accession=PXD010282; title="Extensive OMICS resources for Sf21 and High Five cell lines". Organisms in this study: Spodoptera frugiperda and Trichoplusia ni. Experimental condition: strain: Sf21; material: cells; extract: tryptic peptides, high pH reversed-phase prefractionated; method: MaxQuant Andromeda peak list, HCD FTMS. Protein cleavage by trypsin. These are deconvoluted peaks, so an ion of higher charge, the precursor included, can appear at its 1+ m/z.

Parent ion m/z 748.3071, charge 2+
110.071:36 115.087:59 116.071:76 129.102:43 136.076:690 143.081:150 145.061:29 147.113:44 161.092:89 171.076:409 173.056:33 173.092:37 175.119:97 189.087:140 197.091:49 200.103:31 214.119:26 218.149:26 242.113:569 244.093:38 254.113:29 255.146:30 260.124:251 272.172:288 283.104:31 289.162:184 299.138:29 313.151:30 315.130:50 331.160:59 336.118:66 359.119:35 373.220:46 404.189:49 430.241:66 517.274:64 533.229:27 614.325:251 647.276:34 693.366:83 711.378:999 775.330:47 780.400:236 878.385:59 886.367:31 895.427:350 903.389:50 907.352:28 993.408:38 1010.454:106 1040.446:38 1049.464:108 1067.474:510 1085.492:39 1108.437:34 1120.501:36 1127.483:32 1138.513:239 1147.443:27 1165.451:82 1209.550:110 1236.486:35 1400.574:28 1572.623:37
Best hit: STAAGDDS[Phospho]PPSGTPR
Estimated confidence: 0.99
Calculated mass: 1494.5988 Da
Error: +0.6 ppm
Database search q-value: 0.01
Observed mass: 1494.600 Da
Order not fixed by the main ion series: S1-T2
Identified fragments: 711.378: y7, 242.113: b3-H2O, 1067.474: y11-H3PO4, 171.076: b2-H2O, 895.427: y9-H3PO4, 272.172: y2, 260.124: b3, 614.325: y6, 1138.513: y12-H3PO4, 780.400: y8-H3PO4, 143.081: int(AA), 189.087: b2, 1209.550: y13-H3PO4, 1010.454: y10-H3PO4, 175.119: y1, 161.092: a2, 693.366: y7-H2O, 1165.451: y11, 430.241: y4, 517.274: y5, 331.160: b4, 115.087: int(AA-CO), 878.385: y8, 315.130: int(AAGD), 373.220: y3, 244.093: int(AGD), 993.408: y9, 173.092: int(TA), 359.119: int(AGDD), 1236.486: y12, 1108.437: y10, 173.056: int(GD), 200.103: int(AAG), 313.151: b4-H2O, 255.146: y2-NH3, 145.061: int(SG), 1147.443: y11-H2O